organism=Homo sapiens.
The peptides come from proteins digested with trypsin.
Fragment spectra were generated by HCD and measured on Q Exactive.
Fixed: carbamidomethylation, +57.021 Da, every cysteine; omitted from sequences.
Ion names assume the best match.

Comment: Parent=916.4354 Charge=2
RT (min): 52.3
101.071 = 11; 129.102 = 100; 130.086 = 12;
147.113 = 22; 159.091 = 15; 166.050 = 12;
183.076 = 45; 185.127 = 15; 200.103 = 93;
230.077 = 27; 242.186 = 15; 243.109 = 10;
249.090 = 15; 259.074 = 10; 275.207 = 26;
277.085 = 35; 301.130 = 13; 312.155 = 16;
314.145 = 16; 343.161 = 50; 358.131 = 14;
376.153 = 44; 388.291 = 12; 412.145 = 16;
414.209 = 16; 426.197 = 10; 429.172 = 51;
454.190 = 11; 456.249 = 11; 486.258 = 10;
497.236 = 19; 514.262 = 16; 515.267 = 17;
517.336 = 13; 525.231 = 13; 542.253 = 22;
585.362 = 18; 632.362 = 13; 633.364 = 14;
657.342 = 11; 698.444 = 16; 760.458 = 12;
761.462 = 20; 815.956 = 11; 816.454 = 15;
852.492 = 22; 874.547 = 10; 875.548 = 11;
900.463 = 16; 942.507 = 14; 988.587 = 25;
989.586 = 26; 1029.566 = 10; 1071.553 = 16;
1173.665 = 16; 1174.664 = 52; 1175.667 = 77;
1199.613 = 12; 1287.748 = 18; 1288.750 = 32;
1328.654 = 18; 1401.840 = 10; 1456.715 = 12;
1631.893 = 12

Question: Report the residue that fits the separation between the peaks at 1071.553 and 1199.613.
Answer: Gap 128.060: glutamine (Q), residue mass 128.059.

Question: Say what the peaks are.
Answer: 185.127: y1 | 585.362: y5 | 698.444: y6 | 942.507: y8 | 1071.553: y9 | 1199.613: y10 | 1328.654: y11 | 1456.715: y12 | 277.085: b2 | 376.153: b3 | 259.074: b2-H2O | 312.155: b3-CH4SO | 249.090: a2 | 101.071: imm Q

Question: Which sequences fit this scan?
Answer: M(ox)EVQEQEEDISSLIR(+10) - near certain, 99%